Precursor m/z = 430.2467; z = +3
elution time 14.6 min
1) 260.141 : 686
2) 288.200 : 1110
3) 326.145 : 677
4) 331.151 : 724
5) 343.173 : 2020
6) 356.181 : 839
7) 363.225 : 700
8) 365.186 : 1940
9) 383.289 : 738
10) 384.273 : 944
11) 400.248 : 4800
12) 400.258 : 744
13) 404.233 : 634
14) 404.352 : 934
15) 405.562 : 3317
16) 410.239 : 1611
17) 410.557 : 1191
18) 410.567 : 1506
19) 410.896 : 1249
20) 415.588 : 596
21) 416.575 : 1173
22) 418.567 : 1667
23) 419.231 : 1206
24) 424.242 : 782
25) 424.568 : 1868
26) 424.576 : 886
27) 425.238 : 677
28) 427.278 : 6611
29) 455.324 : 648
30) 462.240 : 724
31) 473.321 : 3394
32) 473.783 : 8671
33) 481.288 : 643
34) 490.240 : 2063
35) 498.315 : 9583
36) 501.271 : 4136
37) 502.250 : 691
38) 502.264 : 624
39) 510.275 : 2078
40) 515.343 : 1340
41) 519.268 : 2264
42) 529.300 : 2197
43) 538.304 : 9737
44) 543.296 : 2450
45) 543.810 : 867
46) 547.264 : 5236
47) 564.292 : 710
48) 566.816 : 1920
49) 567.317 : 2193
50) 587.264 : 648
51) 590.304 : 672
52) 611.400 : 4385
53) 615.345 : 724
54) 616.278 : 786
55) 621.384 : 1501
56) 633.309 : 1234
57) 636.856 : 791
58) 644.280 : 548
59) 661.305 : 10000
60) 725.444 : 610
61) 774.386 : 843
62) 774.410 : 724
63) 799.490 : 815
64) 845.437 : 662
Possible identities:
- GREFGNLARIR: firm, 99%
Mods: none
Calculated monoisotopic mass: 1287.7160 Da
Precursor mass error: +1.8 ppm
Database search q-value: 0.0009
Organism: Mus musculus
Order not shown by the fragments: G1-R2, I10-R11
What each peak is: y2+ (288.200) | b3-NH3+ (326.145) | b6++ (331.151) | b3+ (343.173) | y6-NH3++ (363.225) | y7++ (400.248) | p-H2O+++ (424.242) | p-NH3+++ (424.568) | p-H2O+++ isotope (424.576) | y3-NH3+ (427.278) | y8++ (473.783) | b4+ (490.240) | y4-NH3+ (498.315) | b9++ (501.271) | y4+ (515.343) | a5+ (519.268) | y9-H2O++ (529.300) | y9++ (538.304) | b5+ (547.264) | y5-NH3+ (611.400) | a6+ (633.309) | b6-NH3+ (644.280) | b6+ (661.305) | y6-NH3+ (725.444) | b7+ (774.386) | y7+ (799.490) | b8+ (845.437)

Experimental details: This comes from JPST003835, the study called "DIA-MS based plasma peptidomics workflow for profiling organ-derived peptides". Organism: Mus musculus. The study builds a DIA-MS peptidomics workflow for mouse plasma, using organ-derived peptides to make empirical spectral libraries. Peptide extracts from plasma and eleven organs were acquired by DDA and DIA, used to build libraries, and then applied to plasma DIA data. Conditions of this sample: material: kidney; extract: endogenous peptide extract. Enzyme field: none; sample not digested. MS used: timsTOF HT.